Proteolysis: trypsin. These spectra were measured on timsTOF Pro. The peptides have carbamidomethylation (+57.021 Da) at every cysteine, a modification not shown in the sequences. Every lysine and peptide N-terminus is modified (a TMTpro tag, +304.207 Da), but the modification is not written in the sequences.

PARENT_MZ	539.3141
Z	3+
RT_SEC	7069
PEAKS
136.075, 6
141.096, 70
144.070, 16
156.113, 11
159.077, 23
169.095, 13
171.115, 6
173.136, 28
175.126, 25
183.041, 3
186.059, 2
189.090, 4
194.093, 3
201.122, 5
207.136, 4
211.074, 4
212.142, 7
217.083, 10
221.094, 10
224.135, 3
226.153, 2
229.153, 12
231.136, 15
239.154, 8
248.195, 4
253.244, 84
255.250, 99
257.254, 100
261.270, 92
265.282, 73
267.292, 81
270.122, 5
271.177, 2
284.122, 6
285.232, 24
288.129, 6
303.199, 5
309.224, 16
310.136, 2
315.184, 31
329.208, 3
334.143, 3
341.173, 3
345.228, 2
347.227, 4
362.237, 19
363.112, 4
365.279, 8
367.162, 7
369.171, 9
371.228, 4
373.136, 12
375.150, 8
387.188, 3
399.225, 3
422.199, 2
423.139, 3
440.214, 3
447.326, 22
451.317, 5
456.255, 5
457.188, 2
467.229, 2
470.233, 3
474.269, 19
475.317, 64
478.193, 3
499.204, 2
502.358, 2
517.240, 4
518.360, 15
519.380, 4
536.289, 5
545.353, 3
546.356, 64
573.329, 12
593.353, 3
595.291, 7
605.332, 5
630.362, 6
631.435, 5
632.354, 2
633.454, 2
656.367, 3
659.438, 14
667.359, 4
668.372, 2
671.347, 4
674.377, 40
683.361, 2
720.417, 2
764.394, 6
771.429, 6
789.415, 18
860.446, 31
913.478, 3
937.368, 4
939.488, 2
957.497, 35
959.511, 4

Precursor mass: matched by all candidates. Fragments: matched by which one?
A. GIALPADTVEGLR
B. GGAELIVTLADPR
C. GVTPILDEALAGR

A, peptide GIALPADTVEGLR.

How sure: 99%
What each peak is: y2-17 271.177, internal PAD 284.122, y3 345.228, b1 362.237, internal ADTV 387.188, internal VEGL 399.225, a2 447.326, y4-18 456.255, y4 474.269, b2 475.317, a3 518.360, b3 546.356, y5 573.329, y6-18 656.367, b4 659.438, y6 674.377, y7 789.415, y8 860.446, y9-18 939.488, y9 957.497